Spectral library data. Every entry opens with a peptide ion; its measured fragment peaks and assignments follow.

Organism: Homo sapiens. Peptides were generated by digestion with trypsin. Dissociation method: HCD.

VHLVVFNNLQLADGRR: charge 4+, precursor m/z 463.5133
129.065 9
129.102 58
130.086 18 y3³⁺
131.081 12
132.080 16
136.075 100
141.102 15
143.117 10
147.112 19
157.133 13
158.092 8 y1-NH3
159.076 11
166.061 19
167.092 10
175.118 45 y1
177.102 39
185.092 10
185.164 13
194.624 23 y3²⁺
196.144 7
197.128 10
200.139 12
201.123 7
204.134 9
209.102 11
214.154 10
220.107 12
223.154 8
229.092 8
232.139 9
235.107 11
237.122 12
237.134 58 b2
242.150 10
249.159 50
251.150 7
262.117 10
272.158 7
277.153 7
283.139 8
302.498 9
344.197 17 y6²⁺
350.217 78 b3
371.214 11 y3-NH3
374.239 7
378.096 7
388.240 18 y3
399.221 8 y7-H2O²⁺
399.713 17 y7-NH3²⁺
408.225 11 y7²⁺
421.290 11 a4
449.286 63 b4
469.312 8
488.280 12
489.265 7
521.790 14 y9²⁺
548.353 46 b5
557.278 15 y5-NH3
570.300 12 y10-NH3²⁺
651.344 55
660.228 10
670.362 10 y6-NH3
764.429 16
807.407 14
Confidence: high, 99%